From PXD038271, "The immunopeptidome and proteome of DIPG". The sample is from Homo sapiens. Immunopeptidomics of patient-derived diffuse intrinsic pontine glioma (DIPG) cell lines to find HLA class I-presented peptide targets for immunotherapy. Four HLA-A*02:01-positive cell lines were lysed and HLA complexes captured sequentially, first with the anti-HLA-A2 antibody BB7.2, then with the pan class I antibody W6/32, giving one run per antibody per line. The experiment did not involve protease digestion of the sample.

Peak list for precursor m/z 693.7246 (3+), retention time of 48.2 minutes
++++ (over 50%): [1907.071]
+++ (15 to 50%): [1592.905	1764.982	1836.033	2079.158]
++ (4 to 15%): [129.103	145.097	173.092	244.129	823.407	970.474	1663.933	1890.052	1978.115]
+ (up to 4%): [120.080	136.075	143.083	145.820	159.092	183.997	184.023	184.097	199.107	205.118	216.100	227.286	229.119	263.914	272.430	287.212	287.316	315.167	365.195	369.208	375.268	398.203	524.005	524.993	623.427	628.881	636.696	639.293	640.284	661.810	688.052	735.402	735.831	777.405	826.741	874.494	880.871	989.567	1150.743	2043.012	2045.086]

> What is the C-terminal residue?
Aspartate, i.e. D.

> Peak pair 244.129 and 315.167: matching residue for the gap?
The gap comes to 71.038. The residue that fits is alanine (A), residue mass 71.037.

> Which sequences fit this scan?
- TAAATAPRIKKFAIYRWD (99%)

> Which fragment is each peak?
- y4, 639.293
- y6, 823.407
- y7, 970.474
- y12, 1592.905
- y13, 1663.933
- y14, 1764.982
- y15, 1836.033
- y16, 1907.071
- y17, 1978.115
- y17 2+, 989.567
- b2, 173.092
- b3, 244.129
- b4, 315.167
- b12 2+, 628.881
- y14-NH3 2+, 874.494
- y16-NH3, 1890.052
- b5-H2O, 398.203
- a2, 145.097
- precursor-NH3 3+, 688.052
- precursor, 2079.158
- internal AA, 143.083
- imm. F, 120.080
- imm. Y, 136.075
- imm. W, 159.092

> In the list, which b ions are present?
b2, b3, b4 and b12.

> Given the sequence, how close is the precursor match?
The mass error is +4.5 ppm, as the calculated m/z is 693.7215.

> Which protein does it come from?
Succinate dehydrogenase [ubiquinone] iron-sulfur subunit, mitochondrial (SDHB, P21912), residues 31 to 48.